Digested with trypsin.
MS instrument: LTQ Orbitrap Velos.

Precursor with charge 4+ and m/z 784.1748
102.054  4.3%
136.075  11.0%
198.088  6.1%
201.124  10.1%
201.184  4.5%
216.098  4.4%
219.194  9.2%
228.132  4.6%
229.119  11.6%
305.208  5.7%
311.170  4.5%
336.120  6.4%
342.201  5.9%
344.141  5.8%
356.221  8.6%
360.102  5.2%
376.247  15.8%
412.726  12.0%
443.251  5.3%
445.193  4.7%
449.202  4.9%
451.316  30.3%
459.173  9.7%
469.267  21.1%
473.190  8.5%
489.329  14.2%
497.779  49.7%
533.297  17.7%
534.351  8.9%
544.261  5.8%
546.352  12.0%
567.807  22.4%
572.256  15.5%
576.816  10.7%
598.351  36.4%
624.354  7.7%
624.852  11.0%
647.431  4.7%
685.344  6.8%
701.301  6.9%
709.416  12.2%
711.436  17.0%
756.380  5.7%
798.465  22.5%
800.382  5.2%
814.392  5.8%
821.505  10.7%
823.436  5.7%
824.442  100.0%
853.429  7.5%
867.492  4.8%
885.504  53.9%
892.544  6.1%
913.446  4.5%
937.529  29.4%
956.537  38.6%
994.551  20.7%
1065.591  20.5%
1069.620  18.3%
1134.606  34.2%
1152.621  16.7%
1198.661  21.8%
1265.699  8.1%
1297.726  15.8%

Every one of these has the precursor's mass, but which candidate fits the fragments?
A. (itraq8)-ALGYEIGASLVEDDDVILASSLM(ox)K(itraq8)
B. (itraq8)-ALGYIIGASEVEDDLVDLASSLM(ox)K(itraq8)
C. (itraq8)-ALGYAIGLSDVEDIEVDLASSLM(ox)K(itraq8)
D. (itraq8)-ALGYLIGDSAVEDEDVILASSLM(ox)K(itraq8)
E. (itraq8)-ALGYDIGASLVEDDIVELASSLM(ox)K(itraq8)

E = (itraq8)-ALGYDIGASLVEDDIVELASSLM(ox)K(itraq8).

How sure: very strong, 99%
Assignments: 102.054: imm E | 136.075: imm Y | 198.088: internal GAS-H2O | 201.124: internal SL | 216.098: internal GAS | 229.119: internal DI | 336.120: internal GYD | 342.201: internal LVE | 344.141: internal VED | 356.221: y3^2 | 360.102: internal EDD | 376.247: b1 | 443.251: y5^2 | 449.202: internal LGYD | 451.316: y1 | 459.173: internal VEDD | 489.329: b2 | 534.351: y2-CH4SO | 546.352: b3 | 598.351: y2 | 709.416: b4 | 711.436: y3 | 798.465: y4 | 821.505: y5-CH4SO | 824.442: b5 | 867.492: y5-H2O | 885.504: y5 | 937.529: b6 | 956.537: y6 | 994.551: b7 | 1065.591: b8 | 1069.620: y7 | 1134.606: b9-H2O | 1152.621: b9 | 1198.661: y8 | 1265.699: b10 | 1297.726: y9